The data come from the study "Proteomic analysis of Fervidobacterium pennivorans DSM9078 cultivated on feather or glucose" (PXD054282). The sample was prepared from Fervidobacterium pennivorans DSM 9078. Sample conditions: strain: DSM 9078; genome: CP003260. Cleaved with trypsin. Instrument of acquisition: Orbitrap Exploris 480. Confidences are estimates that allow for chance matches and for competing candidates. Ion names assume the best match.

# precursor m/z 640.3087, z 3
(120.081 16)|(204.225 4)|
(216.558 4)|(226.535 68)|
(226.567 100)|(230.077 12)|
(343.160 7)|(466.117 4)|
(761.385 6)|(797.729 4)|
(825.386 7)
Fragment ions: [(825.386, "y7"), (230.077, "b3 +DGG"), (343.160, "b4 +I"), (761.385, "y7-CH4SO"), (120.081, "immonium F")]
Candidates, best first:
1. DGGIVFAVGFMMTDALM(ox)K, less likely, 30%
2. DGGIVFAVGFMM(ox)TDALMK, less likely, 25%
Neutral mass: 1917.904 Da